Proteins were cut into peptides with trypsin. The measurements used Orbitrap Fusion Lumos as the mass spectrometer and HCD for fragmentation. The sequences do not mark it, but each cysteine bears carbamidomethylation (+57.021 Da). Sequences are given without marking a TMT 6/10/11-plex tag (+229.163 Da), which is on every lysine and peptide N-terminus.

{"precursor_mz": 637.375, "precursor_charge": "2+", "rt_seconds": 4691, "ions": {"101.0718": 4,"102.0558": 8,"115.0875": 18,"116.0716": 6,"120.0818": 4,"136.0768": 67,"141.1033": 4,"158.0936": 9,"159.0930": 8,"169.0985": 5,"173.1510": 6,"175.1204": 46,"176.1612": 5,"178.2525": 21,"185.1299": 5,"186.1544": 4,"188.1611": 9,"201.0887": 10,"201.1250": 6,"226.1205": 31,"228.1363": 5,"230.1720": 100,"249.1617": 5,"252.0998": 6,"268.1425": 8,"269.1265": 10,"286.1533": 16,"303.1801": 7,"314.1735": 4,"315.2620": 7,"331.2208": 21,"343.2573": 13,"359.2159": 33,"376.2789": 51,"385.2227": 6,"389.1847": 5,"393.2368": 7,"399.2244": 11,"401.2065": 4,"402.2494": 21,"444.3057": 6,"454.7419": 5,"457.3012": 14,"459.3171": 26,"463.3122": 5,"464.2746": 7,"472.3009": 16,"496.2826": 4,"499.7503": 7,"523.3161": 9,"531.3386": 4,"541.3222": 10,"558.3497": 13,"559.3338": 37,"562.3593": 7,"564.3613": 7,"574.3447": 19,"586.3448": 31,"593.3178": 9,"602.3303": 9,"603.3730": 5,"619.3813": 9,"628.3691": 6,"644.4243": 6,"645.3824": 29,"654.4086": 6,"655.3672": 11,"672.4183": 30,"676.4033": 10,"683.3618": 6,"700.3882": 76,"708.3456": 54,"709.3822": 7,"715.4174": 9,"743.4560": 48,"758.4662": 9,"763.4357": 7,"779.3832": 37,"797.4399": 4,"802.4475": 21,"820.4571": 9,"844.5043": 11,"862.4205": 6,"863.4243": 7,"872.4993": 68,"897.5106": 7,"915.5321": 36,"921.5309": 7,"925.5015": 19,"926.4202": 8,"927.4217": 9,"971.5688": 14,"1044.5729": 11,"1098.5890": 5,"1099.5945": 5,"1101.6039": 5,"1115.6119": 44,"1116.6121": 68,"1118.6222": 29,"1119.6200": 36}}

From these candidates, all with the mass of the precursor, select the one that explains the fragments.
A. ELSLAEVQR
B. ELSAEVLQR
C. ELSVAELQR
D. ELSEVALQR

Answer A: ELSLAEVQR.

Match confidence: 99%
Assigned peaks: 101.0718 imm(Q), 102.0558 imm(E), 158.0936 y(1)-NH3, 175.1204 y(1), 230.1720 tag ion, 286.1533 y(2)-NH3, 303.1801 y(2), 314.1735 int. LAE, 331.2208 a(1), 359.2159 b(1), 385.2227 y(3)-NH3, 401.2065 int. SLAE, 402.2494 y(3), 444.3057 a(2), 472.3009 b(2), 531.3386 a(3), 541.3222 b(3)-H2O, 559.3338 b(3), 602.3303 y(5), 628.3691 precursor-H2O^2+, 644.4243 a(4), 654.4086 b(4)-H2O, 672.4183 b(4), 715.4174 y(6), 743.4560 b(5), 802.4475 y(7), 844.5043 a(6), 872.4993 b(6), 915.5321 y(8), 971.5688 b(7)